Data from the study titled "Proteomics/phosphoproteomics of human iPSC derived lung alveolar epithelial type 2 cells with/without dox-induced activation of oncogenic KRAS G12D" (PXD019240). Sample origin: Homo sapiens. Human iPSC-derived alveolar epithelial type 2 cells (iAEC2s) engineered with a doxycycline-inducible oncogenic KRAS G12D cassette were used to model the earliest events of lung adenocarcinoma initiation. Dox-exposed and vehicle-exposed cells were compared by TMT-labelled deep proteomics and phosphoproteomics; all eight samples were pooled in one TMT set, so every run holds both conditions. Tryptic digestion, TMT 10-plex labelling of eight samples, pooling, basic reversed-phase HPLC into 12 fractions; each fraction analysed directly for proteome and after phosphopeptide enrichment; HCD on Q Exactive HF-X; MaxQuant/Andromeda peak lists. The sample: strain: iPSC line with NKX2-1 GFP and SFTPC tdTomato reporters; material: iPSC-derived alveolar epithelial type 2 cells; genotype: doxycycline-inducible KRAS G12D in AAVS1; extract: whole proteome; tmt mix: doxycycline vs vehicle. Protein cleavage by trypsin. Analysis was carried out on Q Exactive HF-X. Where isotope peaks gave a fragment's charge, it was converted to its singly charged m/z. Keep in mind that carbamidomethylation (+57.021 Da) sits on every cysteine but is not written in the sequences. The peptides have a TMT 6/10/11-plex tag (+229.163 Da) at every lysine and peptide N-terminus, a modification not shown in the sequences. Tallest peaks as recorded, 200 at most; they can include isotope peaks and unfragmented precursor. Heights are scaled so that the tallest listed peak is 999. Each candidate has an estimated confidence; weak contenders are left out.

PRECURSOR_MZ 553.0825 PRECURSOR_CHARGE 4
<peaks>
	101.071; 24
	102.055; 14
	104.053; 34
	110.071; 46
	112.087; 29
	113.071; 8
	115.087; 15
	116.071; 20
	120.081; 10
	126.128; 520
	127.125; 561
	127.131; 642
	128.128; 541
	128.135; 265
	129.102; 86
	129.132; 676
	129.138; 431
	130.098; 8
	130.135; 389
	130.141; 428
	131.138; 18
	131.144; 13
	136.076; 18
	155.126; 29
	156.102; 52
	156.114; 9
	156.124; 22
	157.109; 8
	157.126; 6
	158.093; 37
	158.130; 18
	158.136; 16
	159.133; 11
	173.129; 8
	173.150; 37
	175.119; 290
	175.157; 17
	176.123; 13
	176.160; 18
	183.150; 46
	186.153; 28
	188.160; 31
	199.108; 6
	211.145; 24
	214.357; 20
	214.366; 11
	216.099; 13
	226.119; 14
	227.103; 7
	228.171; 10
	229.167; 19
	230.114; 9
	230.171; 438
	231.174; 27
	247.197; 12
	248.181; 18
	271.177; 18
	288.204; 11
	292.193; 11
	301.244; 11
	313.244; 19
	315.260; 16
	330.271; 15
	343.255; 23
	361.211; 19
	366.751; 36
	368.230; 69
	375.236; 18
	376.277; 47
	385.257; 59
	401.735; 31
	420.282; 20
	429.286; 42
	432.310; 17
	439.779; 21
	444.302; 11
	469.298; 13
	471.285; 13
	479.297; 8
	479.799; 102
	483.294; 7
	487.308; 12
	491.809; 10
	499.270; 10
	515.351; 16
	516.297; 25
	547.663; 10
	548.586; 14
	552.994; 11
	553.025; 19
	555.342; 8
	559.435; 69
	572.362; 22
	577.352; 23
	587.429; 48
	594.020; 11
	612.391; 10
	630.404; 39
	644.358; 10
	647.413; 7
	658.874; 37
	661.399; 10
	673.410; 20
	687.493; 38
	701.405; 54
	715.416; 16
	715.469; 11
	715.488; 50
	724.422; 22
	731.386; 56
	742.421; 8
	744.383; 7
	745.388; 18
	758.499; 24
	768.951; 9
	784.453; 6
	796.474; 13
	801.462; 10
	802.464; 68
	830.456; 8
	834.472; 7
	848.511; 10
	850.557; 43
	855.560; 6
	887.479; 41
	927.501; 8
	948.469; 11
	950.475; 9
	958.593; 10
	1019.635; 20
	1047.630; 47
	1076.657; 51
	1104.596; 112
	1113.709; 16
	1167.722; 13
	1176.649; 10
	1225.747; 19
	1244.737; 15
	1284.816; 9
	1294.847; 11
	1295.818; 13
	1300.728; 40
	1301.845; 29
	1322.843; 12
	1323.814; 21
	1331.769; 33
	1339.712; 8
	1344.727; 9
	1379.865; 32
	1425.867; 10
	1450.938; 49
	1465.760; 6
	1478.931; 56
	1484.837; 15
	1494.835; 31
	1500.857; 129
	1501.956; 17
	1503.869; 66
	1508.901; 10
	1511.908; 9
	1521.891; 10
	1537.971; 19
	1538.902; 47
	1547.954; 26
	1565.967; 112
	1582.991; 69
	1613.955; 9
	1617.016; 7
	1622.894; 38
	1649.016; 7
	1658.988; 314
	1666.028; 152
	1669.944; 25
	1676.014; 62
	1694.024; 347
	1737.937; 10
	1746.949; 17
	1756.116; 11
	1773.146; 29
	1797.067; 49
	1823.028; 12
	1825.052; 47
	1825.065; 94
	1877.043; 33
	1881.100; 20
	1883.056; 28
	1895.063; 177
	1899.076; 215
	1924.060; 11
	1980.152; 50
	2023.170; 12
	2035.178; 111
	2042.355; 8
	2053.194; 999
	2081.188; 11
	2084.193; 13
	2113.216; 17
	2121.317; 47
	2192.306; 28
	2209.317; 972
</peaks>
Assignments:
  175.119 y1
  288.204 y2
  385.257 y3
  516.297 y4
  644.358 y5
  731.386 y6
  830.456 y7
  887.479 y8
  1244.737 y9
  1331.769 y10
  1494.835 y11
  1622.894 y12
  587.429 b1
  715.488 b2
  439.779 b3(2+)
  483.294 b4(2+)
  1322.843 b5
  1379.865 b6
  1478.931 b7
  1565.967 b8
  1694.024 b9
  1825.065 b10
  157.109 y1-H2O
  158.093 y1-NH3
  271.177 y2-NH3
  368.230 y3-NH3
  499.270 y4-NH3
  1547.954 b8-H2O
  1676.014 b9-H2O
  559.435 a1
  687.493 a2
  850.557 a3
  1294.847 a5
  1450.938 a7
  1537.971 a8
  1666.028 a9
  1797.067 a10
  548.586 p-H2O(4+)
  2209.317 p
  101.071 immonium Q
  104.053 immonium M
  112.087 immonium R-NH3
  136.076 immonium Y
  230.171 intact tag
  126.128 reporter ion
  127.125 reporter ion
  127.131 reporter ion
  128.128 reporter ion
  128.135 reporter ion
  129.132 reporter ion
  129.138 reporter ion
  130.135 reporter ion
  130.141 reporter ion
  131.138 reporter ion
  131.144 reporter ion
  176.123 y1 M+1
  231.174 intact tag M+1
Best candidate: KQYSKGVSQMPLR (0.99)
Elemental formula: C90[13C]12H172N23[15N]3O25S; Matched intensity: 63%; Cleavages seen: 12 of 12; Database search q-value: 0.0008; Species: Homo sapiens; Order not shown by the fragments: none